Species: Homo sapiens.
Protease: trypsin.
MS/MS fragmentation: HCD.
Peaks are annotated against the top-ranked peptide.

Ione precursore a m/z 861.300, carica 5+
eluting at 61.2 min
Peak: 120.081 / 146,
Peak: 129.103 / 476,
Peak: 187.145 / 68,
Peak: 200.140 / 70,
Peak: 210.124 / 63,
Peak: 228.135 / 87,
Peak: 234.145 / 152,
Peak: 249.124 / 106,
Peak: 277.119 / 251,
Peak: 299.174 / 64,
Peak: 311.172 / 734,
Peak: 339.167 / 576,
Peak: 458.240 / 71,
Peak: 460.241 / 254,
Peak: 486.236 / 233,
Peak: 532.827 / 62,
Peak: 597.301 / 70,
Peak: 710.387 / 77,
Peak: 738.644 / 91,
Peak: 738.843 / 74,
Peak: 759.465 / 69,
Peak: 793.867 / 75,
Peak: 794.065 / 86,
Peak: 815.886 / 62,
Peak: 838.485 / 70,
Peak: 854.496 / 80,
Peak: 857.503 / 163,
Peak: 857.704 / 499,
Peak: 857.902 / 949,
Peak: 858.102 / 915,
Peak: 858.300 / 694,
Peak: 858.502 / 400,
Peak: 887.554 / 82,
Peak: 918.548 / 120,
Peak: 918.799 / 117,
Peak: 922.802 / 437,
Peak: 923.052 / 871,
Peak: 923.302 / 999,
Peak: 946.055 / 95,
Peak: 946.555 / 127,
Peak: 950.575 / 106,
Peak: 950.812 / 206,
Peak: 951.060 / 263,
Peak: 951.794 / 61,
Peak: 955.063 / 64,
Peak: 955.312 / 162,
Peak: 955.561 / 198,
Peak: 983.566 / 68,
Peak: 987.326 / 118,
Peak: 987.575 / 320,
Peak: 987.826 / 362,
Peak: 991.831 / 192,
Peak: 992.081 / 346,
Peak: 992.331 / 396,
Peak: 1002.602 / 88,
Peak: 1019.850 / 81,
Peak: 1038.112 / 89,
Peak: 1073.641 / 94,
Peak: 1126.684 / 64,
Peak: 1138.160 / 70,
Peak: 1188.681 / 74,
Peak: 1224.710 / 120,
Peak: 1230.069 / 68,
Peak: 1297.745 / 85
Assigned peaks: 234.145 is y2+, 460.241 is y4+, 597.301 is y5+, 710.387 is y6+, 838.485 is y7+, 532.827 is y9++, 946.055 is y16++, 1002.602 is y17++, 1038.112 is y18++, 1073.641 is y19++, 1138.160 is y20++, 1188.681 is y21++, 1297.745 is y23++, 1230.069 is y33+++, 339.167 is b4+, 486.236 is b5+, 129.103 is y1-H2O+, 955.063 is b18-H2O++, 311.172 is a4+, 458.240 is a5+, 857.704 is precursor-H2O^5, 857.902 is precursor-NH3^5, 228.135 is internal AGV, 120.081 is imm. F, 858.102 is precursor-NH3^5 13C, 858.300 is precursor-NH3^5 13C2, 858.502 is precursor-NH3^5 13C3, 946.555 is y16++ 13C
Best match: [Gln->pyro-Glu]-QAGVFEPTIVKVKSLKFATEAAITILRIDDLIKLHPESK
Confidence: 0.90
PTMs: cyclisation to pyroglutamate on the N-terminus
Calculated mass: 4301.4403 Da
Cleavages seen: 16 of 38
Organism: Homo sapiens
Residues whose order the peaks leave open: Q1-V4, P7-K16, F17-A18, T24-D30, P36-E37, S38-K39